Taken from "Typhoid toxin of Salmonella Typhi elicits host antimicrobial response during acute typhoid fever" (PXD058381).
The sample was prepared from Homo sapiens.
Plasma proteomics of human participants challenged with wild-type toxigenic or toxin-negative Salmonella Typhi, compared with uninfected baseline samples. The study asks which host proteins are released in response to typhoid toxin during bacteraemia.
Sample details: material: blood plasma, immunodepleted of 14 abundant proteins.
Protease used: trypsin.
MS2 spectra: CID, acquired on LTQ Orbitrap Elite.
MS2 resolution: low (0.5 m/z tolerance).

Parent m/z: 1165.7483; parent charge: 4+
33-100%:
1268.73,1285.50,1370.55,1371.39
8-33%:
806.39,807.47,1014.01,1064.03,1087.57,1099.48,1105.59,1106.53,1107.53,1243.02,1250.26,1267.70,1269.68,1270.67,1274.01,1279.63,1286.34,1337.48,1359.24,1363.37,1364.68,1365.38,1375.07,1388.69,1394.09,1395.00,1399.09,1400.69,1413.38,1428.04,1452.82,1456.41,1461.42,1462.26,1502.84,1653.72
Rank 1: MFTTAPDQVDKEDEDFQESNKMHSMNGFMYGNQPGLTMC[Carbamidomethyl]K as its M+1 isotope
Assignment confidence: 55%
Other possibilities: MFTTAPDQVDKEDEDFQESNKMHSMN[Deamidated]GFMYGNQPGLTMC[Carbamidomethyl]K - 25%; MFTTAPDQVDKEDEDFQESN[Deamidated]KMHSMNGFMYGNQPGLTMC[Carbamidomethyl]K - 5%; something else - 15%
From protein: Ceruloplasmin (CP, P00450) | Residues: 599-638 | Precursor neutral mass: 4658.964 Da (M+1 peak)
Peaks accounted for under the best match: 806.39 is y7; 807.47 is y7+i; 1064.03 is b18(2+); 1087.57 is y10-18 or b28(3+); 1105.59 is y10; 1268.73 is y11; 1269.68 is y11+i